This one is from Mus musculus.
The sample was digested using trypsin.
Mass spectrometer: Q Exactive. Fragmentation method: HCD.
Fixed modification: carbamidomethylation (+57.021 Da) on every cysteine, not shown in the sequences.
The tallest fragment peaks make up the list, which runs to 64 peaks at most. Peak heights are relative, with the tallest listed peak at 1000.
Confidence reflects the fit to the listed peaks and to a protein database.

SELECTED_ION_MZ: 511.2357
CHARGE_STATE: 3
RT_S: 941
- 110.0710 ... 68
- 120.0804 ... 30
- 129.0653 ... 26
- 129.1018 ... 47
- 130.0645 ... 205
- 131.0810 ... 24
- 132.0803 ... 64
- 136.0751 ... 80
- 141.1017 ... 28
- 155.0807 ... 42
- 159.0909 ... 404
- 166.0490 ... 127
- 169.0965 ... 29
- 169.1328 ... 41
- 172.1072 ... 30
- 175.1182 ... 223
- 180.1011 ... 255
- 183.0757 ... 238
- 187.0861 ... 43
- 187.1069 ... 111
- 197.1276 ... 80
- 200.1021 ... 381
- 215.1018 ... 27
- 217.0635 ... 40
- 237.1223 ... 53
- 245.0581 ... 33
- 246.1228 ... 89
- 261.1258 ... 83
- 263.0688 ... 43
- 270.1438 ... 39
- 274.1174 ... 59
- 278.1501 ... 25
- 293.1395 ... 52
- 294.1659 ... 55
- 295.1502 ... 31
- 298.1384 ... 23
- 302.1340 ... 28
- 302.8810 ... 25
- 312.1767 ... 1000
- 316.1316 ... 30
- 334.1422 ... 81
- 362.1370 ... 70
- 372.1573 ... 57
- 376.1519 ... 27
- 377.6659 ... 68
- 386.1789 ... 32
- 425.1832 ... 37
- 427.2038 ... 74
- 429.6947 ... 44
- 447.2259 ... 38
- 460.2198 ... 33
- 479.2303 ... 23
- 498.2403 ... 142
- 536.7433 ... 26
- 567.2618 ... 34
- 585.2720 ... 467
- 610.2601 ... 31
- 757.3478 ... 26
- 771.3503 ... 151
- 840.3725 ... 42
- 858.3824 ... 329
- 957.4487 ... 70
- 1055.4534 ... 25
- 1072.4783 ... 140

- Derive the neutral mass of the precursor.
  1530.685 Da, from (m/z − 1.00728) × 3.

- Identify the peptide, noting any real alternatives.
  - AQIM(+15.99)N(+0.98)VSWSADHR, 0.99

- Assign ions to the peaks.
  * 175.1182 = y1+
* 312.1767 = y2+
* 427.2038 = y3+
* 498.2403 = y4+
* 585.2720 = y5+
* 293.1395 = y5++
* 771.3503 = y6+
* 386.1789 = y6++
* 858.3824 = y7+
* 429.6947 = y7++
* 957.4487 = y8+
* 479.2303 = y8++
* 1072.4783 = y9+
* 536.7433 = y9++
* 610.2601 = y10++
* 200.1021 = b2+
* 460.2198 = b4+
* 294.1659 = y2-H2O+
* 295.1502 = y2-NH3+
* 567.2618 = y5-H2O+
* 377.6659 = y6-NH3++
* 840.3725 = y7-H2O+
* 1055.4534 = y9-NH3+
* 183.0757 = b2-NH3+
* 172.1072 = a2+
* 169.0965 = VS-H2O internal
* 187.1069 = VS internal
* 215.1018 = N(+0.98)V internal
* 246.1228 = SW-CO internal
* 261.1258 = IM(+15.99) internal
* 263.0688 = M(+15.99)N(+0.98) internal
* 274.1174 = SW internal
* 302.1340 = N(+0.98)VS internal
* 362.1370 = M(+15.99)N(+0.98)V internal
* 376.1519 = IM(+15.99)N(+0.98) internal
* 110.0710 = imm H
* 159.0909 = imm W